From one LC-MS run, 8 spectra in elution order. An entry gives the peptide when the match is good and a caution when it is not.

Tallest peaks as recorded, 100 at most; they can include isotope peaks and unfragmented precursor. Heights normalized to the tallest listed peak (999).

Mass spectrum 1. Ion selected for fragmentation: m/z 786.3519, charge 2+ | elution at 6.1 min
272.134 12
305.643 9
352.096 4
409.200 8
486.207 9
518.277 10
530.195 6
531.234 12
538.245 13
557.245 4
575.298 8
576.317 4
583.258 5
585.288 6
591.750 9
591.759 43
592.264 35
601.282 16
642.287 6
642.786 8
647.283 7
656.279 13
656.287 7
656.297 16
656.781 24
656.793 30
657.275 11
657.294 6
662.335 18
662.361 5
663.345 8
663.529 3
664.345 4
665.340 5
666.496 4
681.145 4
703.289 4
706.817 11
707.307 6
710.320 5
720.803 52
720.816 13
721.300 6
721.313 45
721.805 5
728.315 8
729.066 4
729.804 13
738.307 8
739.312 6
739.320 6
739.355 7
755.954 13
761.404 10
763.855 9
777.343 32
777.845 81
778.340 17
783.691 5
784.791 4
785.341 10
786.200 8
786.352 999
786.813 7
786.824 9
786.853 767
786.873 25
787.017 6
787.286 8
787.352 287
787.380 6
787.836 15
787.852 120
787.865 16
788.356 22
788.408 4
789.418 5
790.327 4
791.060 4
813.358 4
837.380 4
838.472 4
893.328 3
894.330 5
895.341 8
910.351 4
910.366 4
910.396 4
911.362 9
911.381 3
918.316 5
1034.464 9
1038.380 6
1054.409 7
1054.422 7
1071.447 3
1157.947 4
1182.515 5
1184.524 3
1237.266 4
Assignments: [(272.134, "b2"), (409.200, "b3"), (518.277, "y4"), (538.245, "b4"), (575.298, "y5"), (583.258, "b11-NH3²⁺"), (591.759, "b11²⁺"), (592.264, "b11²⁺ iso1"), (647.283, "b12-H2O²⁺"), (656.279, "b12²⁺"), (662.335, "y6"), (710.320, "a6"), (720.803, "b13²⁺"), (721.300, "b13²⁺ iso1"), (721.805, "b13²⁺ iso2"), (738.307, "b6"), (739.312, "b6 iso1"), (777.343, "p-H2O²⁺"), (777.845, "p-NH3²⁺"), (778.340, "p-NH3²⁺ iso1"), (786.352, "p²⁺"), (786.853, "p²⁺ iso1"), (893.328, "b8-NH3"), (910.366, "b8"), (1034.464, "y10"), (1054.422, "b10"), (1182.515, "b11")]
Top hit: RDHEAEGDSGKEEL (confidence 0.99)
From protein: Endoplasmic reticulum resident protein 27 (Erp27, Q9D8U3) | Protein positions: 259-272

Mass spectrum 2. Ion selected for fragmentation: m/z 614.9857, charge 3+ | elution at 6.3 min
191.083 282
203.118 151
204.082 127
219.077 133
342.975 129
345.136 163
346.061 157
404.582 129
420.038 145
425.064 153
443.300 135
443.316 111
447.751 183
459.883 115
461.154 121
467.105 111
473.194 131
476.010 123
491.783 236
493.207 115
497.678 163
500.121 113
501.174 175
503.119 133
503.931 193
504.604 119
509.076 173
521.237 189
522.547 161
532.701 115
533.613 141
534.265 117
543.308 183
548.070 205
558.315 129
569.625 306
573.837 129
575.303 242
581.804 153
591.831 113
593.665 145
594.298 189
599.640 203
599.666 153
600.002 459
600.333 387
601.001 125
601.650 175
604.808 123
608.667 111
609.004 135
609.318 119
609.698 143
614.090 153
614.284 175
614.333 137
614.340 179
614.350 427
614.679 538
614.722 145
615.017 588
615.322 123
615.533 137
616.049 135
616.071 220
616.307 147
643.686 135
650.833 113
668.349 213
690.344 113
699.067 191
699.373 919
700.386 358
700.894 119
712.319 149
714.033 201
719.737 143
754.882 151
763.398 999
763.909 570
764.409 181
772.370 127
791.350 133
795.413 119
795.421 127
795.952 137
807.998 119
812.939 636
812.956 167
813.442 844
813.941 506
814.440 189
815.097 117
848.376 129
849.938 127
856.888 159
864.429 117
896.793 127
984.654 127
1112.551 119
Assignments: [(191.083, "a2"), (219.077, "b2"), (443.300, "y4"), (491.783, "y9²⁺"), (591.831, "y11²⁺"), (609.318, "p-NH3³⁺"), (699.373, "y13²⁺"), (754.882, "y14-NH3²⁺"), (763.398, "y14²⁺"), (812.939, "y15²⁺"), (813.442, "y15²⁺ iso1"), (813.941, "y15²⁺ iso2"), (814.440, "y15²⁺ iso3")]
Top hit: SMVQSQEAPKQDAPAKK (confidence 0.90)
From protein: Ribosome-binding protein 1 (Rrbp1, Q99PL5) | Protein positions: 814-830

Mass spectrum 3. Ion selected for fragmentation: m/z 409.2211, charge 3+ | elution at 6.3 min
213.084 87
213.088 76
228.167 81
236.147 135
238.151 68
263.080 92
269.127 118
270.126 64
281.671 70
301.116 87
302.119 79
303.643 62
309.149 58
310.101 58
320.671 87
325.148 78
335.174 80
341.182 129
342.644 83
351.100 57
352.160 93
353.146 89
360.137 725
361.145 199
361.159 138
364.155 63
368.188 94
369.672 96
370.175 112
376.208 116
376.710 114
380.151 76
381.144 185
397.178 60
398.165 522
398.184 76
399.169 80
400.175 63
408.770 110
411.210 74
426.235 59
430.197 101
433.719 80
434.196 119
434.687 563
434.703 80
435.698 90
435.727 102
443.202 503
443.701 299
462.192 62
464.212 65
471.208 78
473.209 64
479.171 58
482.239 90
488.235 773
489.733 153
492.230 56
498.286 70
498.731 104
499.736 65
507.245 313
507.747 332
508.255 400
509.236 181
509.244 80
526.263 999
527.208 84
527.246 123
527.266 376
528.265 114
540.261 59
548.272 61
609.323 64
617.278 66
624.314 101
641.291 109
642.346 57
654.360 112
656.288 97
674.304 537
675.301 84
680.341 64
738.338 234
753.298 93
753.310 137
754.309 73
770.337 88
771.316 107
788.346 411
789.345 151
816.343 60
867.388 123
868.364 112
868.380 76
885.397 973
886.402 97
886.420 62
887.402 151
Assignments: [(269.127, "int. PNG"), (301.116, "int. NGE"), (341.182, "int. KPD"), (360.137, "y3"), (398.165, "int. PNGE"), (399.169, "int. PNGE iso1"), (434.196, "y8-H2O²⁺"), (434.687, "y8-NH3²⁺"), (443.202, "y8²⁺"), (443.701, "y8²⁺ iso1"), (471.208, "y4-NH3"), (488.235, "y4"), (498.731, "y9-NH3²⁺"), (507.245, "y9²⁺"), (507.747, "y9²⁺ iso1"), (526.263, "int. PNGEK"), (527.266, "int. PNGEK iso1"), (528.265, "int. PNGEK iso2"), (548.272, "y10-NH3²⁺"), (617.278, "y5"), (656.288, "y6-H2O"), (674.304, "y6"), (770.337, "y7-H2O"), (771.316, "y7-NH3"), (788.346, "y7"), (789.345, "y7 iso1"), (867.388, "y8-H2O"), (868.364, "y8-NH3"), (885.397, "y8"), (886.402, "y8 iso1")]
Top hit: IVKPNGEKPDE (confidence 0.99)
From protein: Small ribosomal subunit protein eS7 (Rps7, P62082) | Protein positions: 8-18

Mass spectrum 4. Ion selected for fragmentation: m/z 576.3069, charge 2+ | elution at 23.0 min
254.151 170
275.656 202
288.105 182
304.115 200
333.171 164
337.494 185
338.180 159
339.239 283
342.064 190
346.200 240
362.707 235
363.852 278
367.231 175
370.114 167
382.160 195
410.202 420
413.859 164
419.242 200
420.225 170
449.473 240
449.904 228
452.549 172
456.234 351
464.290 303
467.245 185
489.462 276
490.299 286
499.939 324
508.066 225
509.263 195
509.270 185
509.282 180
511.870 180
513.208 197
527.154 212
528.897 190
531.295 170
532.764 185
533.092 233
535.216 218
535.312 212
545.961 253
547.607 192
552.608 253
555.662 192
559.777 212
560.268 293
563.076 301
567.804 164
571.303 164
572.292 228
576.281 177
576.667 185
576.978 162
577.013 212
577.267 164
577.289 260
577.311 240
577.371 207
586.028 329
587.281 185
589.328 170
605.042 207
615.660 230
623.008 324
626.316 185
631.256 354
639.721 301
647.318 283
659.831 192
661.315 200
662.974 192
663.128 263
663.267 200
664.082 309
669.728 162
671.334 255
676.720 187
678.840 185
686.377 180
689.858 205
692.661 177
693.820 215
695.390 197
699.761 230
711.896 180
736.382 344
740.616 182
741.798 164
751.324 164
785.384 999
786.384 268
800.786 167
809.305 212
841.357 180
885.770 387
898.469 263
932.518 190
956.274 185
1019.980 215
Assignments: [(254.151, "b3"), (339.239, "a4"), (367.231, "b4"), (464.290, "b5"), (567.804, "p-NH3²⁺"), (785.384, "y8"), (786.384, "y8 iso1"), (898.469, "y9"), (932.518, "b10")]
Top hit: GPVLPPTNVGSN (confidence 0.90)
From protein: Islet amyloid polypeptide (Iapp, P12968) | Protein positions: 61-72

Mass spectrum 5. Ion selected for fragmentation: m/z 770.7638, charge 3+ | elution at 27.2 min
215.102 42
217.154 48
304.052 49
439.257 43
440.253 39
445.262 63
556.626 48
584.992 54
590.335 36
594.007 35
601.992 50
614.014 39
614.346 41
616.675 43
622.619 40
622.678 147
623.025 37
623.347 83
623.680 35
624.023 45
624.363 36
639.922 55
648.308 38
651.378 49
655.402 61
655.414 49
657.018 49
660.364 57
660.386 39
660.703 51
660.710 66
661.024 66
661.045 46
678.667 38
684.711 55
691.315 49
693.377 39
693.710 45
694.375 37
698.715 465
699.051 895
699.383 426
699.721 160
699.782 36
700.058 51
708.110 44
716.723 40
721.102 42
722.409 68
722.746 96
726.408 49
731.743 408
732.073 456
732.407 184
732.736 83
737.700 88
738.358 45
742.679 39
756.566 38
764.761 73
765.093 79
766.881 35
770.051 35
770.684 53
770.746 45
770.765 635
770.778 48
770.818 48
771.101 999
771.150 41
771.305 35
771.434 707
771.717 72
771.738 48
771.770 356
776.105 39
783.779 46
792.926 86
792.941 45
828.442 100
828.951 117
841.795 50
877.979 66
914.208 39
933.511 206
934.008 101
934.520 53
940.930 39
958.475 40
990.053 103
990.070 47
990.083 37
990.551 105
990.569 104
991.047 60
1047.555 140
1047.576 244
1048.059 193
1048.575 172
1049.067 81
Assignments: [(217.154, "y2"), (445.262, "y4"), (655.402, "y6"), (764.761, "p-H2O³⁺"), (765.093, "p-H2O³⁺ iso1"), (770.765, "p³⁺"), (771.101, "p³⁺ iso1"), (771.434, "p³⁺ iso2"), (771.770, "p³⁺ iso3"), (792.926, "b15²⁺"), (828.442, "b16²⁺"), (828.951, "b16²⁺ iso1"), (933.511, "b18²⁺"), (934.008, "b18²⁺ iso1"), (990.053, "b19²⁺"), (990.551, "b19²⁺ iso1"), (991.047, "b19²⁺ iso2"), (1047.576, "b20²⁺")]
Top hit: SEQTRVNAAKNKTGVAPIIDVV (confidence 0.90)
From protein: Large ribosomal subunit protein uL15 (Rpl27a, P14115) | Protein positions: 83-104

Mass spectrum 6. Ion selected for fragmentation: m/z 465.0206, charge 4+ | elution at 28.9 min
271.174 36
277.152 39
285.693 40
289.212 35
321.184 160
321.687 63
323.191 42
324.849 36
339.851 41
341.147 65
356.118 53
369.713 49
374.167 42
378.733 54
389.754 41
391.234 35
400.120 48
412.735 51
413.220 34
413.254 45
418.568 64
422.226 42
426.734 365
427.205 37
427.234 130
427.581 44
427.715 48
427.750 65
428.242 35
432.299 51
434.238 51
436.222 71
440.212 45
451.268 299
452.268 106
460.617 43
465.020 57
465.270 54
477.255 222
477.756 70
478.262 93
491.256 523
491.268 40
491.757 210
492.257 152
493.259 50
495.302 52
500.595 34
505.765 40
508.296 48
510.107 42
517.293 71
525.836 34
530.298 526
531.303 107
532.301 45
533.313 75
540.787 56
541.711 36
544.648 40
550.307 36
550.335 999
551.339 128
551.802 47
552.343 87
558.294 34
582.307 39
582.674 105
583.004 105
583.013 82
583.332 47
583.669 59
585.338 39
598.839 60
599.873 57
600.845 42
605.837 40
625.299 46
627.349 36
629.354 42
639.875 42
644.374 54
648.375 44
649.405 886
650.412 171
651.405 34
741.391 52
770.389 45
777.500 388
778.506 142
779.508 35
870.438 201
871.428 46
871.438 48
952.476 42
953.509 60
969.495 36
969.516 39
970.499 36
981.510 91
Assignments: -
Top hit: no confident match

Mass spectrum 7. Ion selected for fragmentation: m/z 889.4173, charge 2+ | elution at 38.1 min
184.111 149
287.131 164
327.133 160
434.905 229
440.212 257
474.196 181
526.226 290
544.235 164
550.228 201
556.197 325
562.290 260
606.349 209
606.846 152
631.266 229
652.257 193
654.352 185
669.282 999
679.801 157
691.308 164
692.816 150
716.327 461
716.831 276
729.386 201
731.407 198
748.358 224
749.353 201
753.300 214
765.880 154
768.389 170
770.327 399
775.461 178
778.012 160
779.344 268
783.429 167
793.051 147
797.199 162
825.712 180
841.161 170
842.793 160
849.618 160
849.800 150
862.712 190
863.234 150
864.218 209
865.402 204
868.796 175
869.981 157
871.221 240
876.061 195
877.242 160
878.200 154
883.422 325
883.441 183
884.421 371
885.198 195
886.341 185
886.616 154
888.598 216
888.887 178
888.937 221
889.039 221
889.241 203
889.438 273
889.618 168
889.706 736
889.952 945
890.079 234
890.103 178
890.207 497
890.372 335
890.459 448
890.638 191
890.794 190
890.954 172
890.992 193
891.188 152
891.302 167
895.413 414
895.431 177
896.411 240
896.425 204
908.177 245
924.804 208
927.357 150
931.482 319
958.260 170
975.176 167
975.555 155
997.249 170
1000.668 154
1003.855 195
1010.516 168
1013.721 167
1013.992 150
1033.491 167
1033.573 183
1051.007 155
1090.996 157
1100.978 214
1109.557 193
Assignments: [(327.133, "b4"), (556.197, "b6"), (562.290, "y7"), (652.257, "b7-NH3"), (654.352, "int. PDNITI"), (669.282, "b7"), (748.358, "y9"), (753.300, "b8-NH3"), (770.327, "b8"), (865.402, "b9-H2O"), (883.422, "b9"), (895.413, "y10"), (896.411, "y10 iso1"), (1109.557, "y12")]
Top hit: GGDPDNITIFGESAGAASV (confidence 0.90)
From protein: Bile salt-activated lipase (Cel, Q64285) | Protein positions: 202-220

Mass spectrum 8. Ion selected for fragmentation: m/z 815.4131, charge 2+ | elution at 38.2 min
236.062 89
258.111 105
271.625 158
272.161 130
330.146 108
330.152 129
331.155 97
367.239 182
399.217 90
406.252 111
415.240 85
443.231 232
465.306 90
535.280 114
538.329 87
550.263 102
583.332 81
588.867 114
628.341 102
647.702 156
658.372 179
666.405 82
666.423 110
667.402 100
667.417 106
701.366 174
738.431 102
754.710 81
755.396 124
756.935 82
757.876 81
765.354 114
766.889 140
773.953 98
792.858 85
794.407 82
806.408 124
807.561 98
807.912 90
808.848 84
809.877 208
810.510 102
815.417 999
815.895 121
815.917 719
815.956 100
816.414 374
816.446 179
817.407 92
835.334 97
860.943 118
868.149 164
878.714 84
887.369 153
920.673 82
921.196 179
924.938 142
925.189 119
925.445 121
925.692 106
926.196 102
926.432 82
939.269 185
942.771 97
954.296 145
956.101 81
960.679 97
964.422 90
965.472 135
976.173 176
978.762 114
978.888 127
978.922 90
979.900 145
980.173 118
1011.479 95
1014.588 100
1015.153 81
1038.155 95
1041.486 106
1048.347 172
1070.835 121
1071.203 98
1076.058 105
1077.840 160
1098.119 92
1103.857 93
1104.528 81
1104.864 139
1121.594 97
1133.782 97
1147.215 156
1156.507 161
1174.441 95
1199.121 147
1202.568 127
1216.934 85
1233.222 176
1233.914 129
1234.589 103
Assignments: [(330.146, "b3"), (415.240, "a4"), (443.231, "b4"), (666.405, "y6"), (701.366, "y12²⁺"), (757.876, "y13-H2O²⁺"), (766.889, "y13²⁺"), (806.408, "p-H2O²⁺"), (815.417, "p²⁺"), (815.917, "p²⁺ iso1"), (816.414, "p²⁺ iso2"), (964.422, "b8")]
Top hit: PMTLGYWDIRGLAH (confidence 0.90)

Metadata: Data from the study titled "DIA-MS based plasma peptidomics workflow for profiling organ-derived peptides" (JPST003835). Taxon: Mus musculus. Recorded for this sample: material: pancreas; extract: endogenous peptide extract. These peptides were analyzed without prior protease digestion. Measured on timsTOF HT.